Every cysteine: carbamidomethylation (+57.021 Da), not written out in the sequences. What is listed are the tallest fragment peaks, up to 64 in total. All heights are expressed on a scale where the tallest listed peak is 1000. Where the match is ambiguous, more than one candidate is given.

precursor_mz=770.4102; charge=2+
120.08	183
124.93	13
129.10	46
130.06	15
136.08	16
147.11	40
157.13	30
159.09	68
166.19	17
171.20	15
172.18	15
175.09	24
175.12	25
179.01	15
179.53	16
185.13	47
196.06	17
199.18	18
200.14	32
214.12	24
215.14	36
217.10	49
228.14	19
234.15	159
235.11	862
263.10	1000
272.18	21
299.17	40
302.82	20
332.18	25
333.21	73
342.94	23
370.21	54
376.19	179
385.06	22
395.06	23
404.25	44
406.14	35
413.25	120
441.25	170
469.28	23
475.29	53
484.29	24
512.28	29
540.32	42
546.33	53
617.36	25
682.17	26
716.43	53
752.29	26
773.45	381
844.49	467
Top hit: NLAAIQTHTGEKEK, probability 90%
Mods: none
Molecular formula: C65H110N20O23
Calculated monoisotopic mass: 1538.8053 Da
Error: +0.4 ppm
Explained intensity: 6%
Cleavages seen: 5 of 13
Precursor neutral mass: 1538.806 Da
Stretches of unproven order: N1-L2, I5-E11, K12-E13
Matched peaks: b4+ at 370.21, y1-H2O+ at 129.10, y3+ at 404.25, y1+ at 147.11, b3+ at 299.17, a2+ at 200.14, b2+ at 228.14

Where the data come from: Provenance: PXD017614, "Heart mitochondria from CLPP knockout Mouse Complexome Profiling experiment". The sample analysed here came from Mus musculus. The sample: material: heart mitochondria; extract: digitonin, BN-PAGE gel slices. Proteins were digested with trypsin. Which instrument? Q Exactive. Processing: isotope clusters collapsed and converted to charge 1; other peaks left as measured.